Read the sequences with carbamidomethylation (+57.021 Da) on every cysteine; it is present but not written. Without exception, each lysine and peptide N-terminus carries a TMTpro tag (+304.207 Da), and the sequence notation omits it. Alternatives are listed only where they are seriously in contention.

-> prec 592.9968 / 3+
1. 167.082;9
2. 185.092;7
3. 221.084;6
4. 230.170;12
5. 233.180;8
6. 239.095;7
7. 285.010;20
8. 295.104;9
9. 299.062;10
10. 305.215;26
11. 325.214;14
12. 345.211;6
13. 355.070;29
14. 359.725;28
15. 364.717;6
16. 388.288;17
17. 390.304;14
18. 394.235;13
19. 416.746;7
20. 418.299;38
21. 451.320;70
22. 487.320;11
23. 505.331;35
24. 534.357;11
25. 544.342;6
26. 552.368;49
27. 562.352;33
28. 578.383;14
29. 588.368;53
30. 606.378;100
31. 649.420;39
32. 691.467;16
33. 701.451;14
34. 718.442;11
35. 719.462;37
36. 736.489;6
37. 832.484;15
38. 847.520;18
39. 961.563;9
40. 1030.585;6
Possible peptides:
  LSTIQNS[Phospho]PTK (99%)
Mods: phosphorylation on S7
Monoisotopic mass: 1775.9680 Da
Error: +0.3 ppm
Matched intensity: 76%
Taxon: Homo sapiens
Order not shown by the fragments: none
Explained peaks: 305.215 = whole tag, 325.214 = y3++, 359.725 = y4-H3PO4++, 390.304 = a1, 416.746 = y5-H3PO4++, 418.299 = b1, 451.320 = y1, 487.320 = b2-H2O, 505.331 = b2, 534.357 = y2-H2O, 552.368 = y2, 578.383 = a3, 588.368 = b3-H2O, 606.378 = b3, 649.420 = y3, 691.467 = a4, 701.451 = b4-H2O, 718.442 = y4-H3PO4, 719.462 = b4, 832.484 = y5-H3PO4, 847.520 = b5, 961.563 = b6, 1030.585 = b7-H3PO4

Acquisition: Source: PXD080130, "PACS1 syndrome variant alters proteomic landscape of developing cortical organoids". Material from Homo sapiens was analysed. The peptides result from digestion with trypsin. Spectra from Orbitrap Fusion Lumos, fragmentation method HCD.